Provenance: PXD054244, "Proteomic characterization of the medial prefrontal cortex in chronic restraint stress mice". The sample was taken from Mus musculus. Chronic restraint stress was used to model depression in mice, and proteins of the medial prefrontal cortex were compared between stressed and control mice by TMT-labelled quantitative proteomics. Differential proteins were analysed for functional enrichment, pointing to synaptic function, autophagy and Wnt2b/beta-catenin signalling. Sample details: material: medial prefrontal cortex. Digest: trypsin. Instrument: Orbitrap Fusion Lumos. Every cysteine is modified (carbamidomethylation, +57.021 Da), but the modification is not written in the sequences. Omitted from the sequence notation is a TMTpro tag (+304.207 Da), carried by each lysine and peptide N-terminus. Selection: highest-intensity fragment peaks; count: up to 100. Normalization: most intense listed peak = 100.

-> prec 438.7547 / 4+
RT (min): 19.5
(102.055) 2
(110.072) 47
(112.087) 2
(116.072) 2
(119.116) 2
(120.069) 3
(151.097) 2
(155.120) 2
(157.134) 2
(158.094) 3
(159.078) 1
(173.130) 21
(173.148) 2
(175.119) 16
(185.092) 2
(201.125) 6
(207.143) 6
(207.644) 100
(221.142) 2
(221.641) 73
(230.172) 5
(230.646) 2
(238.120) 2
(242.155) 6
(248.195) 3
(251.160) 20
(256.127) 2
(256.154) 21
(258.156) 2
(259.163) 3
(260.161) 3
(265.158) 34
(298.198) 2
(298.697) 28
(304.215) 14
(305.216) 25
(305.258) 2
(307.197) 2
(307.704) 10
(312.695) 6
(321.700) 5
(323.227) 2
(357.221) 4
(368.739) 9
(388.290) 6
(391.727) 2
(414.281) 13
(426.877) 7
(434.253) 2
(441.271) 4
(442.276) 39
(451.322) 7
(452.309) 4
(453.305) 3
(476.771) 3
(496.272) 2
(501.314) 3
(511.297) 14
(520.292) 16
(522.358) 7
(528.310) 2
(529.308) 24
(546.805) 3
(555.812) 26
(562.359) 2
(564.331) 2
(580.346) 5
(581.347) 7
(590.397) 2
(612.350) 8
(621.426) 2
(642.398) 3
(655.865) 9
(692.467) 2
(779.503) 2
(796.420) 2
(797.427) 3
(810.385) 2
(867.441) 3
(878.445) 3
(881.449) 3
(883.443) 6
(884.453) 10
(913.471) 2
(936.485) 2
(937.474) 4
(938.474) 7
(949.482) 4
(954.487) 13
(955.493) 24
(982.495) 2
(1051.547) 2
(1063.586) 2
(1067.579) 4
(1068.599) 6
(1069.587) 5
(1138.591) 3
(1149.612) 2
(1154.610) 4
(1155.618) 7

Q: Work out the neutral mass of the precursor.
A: The value is 1750.990 Da, the product of (m/z − 1.00728) and 4.

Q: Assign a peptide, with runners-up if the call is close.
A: HSLASTDEKR
Confidence: 99%

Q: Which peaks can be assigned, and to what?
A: imm. E (102.055), imm. H (110.072), imm. R-NH3 (112.087), y1-NH3 (158.094), internal AS (159.078), internal SL-CO (173.130), y1 (175.119), internal SL (201.125), b1++ (221.641), b2-H2O++ (256.154), b2++ (265.158), y2++ (304.215), tag ion (305.216), b3-H2O++ (312.695), b3++ (321.700), b4++ (357.221), y3++ (368.739), b5-H2O++ (391.727), a1 (414.281), p-H2O++++ (434.253), b1 (442.276), y5++ (476.771), a2 (501.314), b2-H2O (511.297), y6++ (520.292), b2 (529.308), y7-H2O++ (546.805), y7++ (555.812), internal EK (562.359), y2-NH3 (590.397), y8++ (612.350), b3 (642.398), y9++ (655.865)